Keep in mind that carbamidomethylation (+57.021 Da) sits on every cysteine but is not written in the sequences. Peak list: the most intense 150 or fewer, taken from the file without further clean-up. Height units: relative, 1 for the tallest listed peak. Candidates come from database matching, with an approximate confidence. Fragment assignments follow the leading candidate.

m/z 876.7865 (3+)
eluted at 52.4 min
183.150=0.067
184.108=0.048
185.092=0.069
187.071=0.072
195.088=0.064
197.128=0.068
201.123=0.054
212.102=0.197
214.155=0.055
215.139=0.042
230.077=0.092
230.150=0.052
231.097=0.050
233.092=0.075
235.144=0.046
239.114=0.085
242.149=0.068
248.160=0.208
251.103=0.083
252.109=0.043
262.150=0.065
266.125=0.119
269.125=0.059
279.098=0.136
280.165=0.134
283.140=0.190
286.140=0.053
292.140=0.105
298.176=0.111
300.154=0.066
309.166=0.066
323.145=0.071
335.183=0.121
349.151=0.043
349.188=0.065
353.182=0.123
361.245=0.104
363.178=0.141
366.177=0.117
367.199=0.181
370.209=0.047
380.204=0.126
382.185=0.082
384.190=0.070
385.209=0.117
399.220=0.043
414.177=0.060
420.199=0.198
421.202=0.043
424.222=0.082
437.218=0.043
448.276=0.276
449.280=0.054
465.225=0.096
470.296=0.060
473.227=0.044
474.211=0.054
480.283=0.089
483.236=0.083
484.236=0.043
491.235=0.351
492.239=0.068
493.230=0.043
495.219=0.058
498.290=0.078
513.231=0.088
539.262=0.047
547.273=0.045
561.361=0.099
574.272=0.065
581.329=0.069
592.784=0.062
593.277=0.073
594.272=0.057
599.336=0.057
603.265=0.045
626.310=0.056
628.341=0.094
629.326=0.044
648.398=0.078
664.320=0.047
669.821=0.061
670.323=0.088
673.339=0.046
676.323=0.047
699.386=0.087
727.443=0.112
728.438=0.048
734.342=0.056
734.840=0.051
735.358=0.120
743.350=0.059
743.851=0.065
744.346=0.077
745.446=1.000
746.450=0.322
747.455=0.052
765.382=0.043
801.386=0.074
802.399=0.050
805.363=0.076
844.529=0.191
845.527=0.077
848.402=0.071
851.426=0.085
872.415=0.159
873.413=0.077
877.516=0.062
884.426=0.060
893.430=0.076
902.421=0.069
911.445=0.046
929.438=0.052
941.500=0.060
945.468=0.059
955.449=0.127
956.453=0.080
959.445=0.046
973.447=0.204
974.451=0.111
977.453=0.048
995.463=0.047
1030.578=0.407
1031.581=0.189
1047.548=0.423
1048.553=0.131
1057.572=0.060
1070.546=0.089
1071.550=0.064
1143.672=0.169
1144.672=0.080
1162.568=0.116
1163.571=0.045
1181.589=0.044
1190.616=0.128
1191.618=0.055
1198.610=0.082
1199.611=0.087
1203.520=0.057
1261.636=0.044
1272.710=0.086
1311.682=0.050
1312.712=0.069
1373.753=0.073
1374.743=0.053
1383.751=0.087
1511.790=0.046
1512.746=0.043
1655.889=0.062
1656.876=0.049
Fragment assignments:
- y2 +TK, 248.160
- y3 +L, 361.245
- y4 +S, 448.276
- y5 +L, 561.361
- y6 +S, 648.398
- y7 +P, 745.446
- y10 +GEV, 1030.578
- y11 +L, 1143.672
- y12 +E, 1272.710
- y13 +T, 1373.753
- y16 +PNA, 1655.889
- b4, 363.178
- b5 +Q, 491.235
- b7 +PF, 735.358
- b8 +H, 872.415
- b11 2+ +TPN, 592.784
- b14 2+ +ATE, 743.350
- y2-H2O, 230.150
- y7-H2O, 727.443
- y12-NH3 2+, 628.341
- b5-H2O, 473.227
- b5-NH3, 474.211
- b9-H2O, 955.449
- b13-H2O 2+, 669.821
- b14-H2O 2+, 734.342
- a4, 335.183
- internal-PN-CO, 184.108
- internal-PS, 185.092
- internal-GE, 187.071
- internal-GH, 195.088
- internal-VP, 197.128
- internal-SL, 201.123
- internal-PN, 212.102
- internal-LT, 215.139
- internal-TE, 231.097
- internal-HT, 239.114
- internal-HQ, 266.125
- internal-PSL-H2O, 280.165
- internal-PNA, 283.140
- internal-GEV, 286.140
- internal-PGH, 292.140
- internal-PSL, 298.176
- internal-ELG, 300.154
- internal-GHQ, 323.145
- internal-PFH, 382.185
- internal-TPNA, 384.190
- internal-PSLS, 385.209
- internal-PGHQ, 420.199
- internal-PFHT, 483.236
- internal-PSLSL, 498.290
- internal-PNATE, 513.231
- internal-PSLSLT, 599.336
- internal-PGHQPF, 664.320
- internal-PGHQ isotope, 421.202
- y4 isotope, 449.280
- internal-PFHT isotope, 484.236
- b5 isotope, 492.239
- b13-H2O 2+ isotope, 670.323
- b14-H2O 2+ isotope, 734.840
- b14 2+ isotope, 743.851
- b14 2+ 2nd isotope, 744.346
- y7 isotope, 746.450
- y7 2nd isotope, 747.455
- b8 isotope, 873.413
- b9-H2O isotope, 956.453
- y10 isotope, 1031.581
- y11 isotope, 1144.672
Top hit: APGHQPFHTPNATELGEVPSLSLTK
Confidence in the match: almost certain, 99%
PTMs: none; Molecular formula: C117H182N32O37; Calculated monoisotopic mass: 2627.3344 Da; Precursor error: +1.3 ppm; Cleavages seen: 16 of 24; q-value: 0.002

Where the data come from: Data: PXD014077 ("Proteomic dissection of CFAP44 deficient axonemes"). The sample analysed here came from Leishmania mexicana MHOM/GT/2001/U1103. Sample conditions: strain: MHOM/GT/2001/U1103 Cas9 T7; material: flagellar skeletons (axonemes) of promastigotes; genotype: parental (Cas9 T7); extract: detergent- and salt-insoluble flagellar skeleton fraction. Cleaved with trypsin. MS instrument: Q Exactive | fragmentation: HCD.